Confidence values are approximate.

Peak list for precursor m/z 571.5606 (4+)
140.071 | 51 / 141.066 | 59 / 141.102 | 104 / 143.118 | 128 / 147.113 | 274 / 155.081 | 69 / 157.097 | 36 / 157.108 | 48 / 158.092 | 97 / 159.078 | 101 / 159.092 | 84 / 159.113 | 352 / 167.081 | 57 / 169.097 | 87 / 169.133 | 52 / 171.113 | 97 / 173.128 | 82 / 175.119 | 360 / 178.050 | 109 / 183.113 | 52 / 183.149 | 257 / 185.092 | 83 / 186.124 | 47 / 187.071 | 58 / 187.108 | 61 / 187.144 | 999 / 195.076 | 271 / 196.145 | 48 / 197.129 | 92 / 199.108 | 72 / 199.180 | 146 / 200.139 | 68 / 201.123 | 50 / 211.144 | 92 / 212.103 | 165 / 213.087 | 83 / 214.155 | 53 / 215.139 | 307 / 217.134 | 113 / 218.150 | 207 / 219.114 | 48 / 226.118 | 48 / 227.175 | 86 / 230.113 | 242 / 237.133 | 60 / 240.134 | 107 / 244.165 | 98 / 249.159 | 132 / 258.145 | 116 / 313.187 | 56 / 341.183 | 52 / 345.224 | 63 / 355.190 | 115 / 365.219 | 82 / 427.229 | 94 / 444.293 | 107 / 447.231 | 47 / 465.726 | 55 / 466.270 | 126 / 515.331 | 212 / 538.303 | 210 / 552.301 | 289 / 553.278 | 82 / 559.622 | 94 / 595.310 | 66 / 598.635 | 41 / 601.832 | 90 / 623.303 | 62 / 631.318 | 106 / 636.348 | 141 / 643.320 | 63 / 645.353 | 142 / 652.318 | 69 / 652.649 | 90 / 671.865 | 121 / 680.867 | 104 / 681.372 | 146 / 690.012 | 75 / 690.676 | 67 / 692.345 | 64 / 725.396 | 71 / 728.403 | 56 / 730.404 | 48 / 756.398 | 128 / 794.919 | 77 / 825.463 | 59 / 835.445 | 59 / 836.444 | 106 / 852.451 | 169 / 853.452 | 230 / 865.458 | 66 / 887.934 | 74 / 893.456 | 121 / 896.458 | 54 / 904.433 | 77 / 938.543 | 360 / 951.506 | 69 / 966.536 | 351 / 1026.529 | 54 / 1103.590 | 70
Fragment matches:
y_1+ 147.113
y_3++ 183.113
y_2-H2O+ 200.139
y_2-NH3+ 201.123
b_2-H2O+ 212.103
b_2-NH3+ 213.087
y_2+ 218.150
b_2+ 230.113
y_3+ 365.219
y_4+ 466.270
y_5+ 595.310
b_6-NH3+ 652.318
b_7+ 825.463
b_15-NH3++ 836.444
y_8+ 852.451
y_9+ 951.506
Proposed sequence: TQPLTQREQLHVSAVETFAK (0.90)
Modifications: none
Monoisotopic mass: 2282.2019 Da
Explained intensity: 16%
Taxon: Equus caballus
Neutral mass: 2282.213 Da
Residues whose order the peaks leave open: T1-Q2, P3-R7, E8-H11, S13-V15

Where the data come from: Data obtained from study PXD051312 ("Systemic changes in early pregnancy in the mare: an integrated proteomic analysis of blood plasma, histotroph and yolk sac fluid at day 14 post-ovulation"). Species: Equus caballus. Enzyme: trypsin. Fragmentation technique: HCD.